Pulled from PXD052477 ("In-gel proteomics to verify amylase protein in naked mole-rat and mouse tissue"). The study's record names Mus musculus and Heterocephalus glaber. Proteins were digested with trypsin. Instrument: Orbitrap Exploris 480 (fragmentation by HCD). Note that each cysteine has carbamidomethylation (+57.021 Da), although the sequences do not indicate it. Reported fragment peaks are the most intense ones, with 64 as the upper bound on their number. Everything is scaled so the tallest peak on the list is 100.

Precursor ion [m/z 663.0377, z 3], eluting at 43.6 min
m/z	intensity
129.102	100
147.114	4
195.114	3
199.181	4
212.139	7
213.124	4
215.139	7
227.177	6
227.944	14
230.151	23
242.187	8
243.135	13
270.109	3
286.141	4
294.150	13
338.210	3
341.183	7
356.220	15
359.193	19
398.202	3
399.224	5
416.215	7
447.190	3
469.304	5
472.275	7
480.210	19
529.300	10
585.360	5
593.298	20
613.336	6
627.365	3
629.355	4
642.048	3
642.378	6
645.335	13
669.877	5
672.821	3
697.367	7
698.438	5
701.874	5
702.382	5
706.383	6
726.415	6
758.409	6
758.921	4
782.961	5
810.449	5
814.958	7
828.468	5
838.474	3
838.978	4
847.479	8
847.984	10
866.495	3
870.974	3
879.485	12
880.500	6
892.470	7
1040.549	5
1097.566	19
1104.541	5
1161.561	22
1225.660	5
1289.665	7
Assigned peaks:
m/z 129.102: y1-H2O
m/z 147.114: y1
m/z 199.181: IL-CO internal
m/z 212.139: b2-H2O
m/z 213.124: b2-NH3
m/z 215.139: EI-CO internal
m/z 227.177: IL internal
m/z 230.151: b2
m/z 242.187: LK internal
m/z 243.135: EI internal
m/z 270.109: GPD internal
m/z 294.150: y2
m/z 338.210: EIL-H2O internal
m/z 341.183: b3-H2O
m/z 356.220: EIL internal
m/z 359.193: b3
m/z 398.202: KGPD internal
m/z 416.215: y4-CH4SO
m/z 447.190: LGEM(ox) internal
m/z 469.304: EILL internal
m/z 472.275: b4
m/z 480.210: y4
m/z 529.300: y5-CH4SO
m/z 585.360: b5
m/z 593.298: y5
m/z 613.336: y11-CH4SO++
m/z 629.355: y16+++
m/z 645.335: y11++
m/z 669.877: y12-CH4SO++
m/z 698.438: b6
m/z 701.874: y12++
m/z 706.383: y6
m/z 726.415: y13-CH4SO++
m/z 758.409: y13++
m/z 782.961: b14++
m/z 814.958: y14++
m/z 828.468: y7-CH4SO
m/z 838.474: b15-H2O++
m/z 838.978: b15-NH3++
m/z 847.479: b15++
m/z 847.984: b15++ iso1
m/z 870.974: y15-NH3++
m/z 879.485: y15++
m/z 892.470: y7
m/z 1040.549: y9-CH4SO
m/z 1097.566: y10-CH4SO
m/z 1104.541: y9
m/z 1161.561: y10
m/z 1225.660: y11-CH4SO
m/z 1289.665: y11
ID: TKEILLKGPDWILGEM(ox)K, probability 99%
Monoisotopic mass: 1986.0860 Da; Explained intensity: 88%; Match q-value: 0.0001; Protein match: NADH dehydrogenase [ubiquinone] flavoprotein 1, mitochondrial (Ndufv1, Q91YT0); Location: 65-81; Taxon: Mus musculus; Measured neutral mass: 1986.091 Da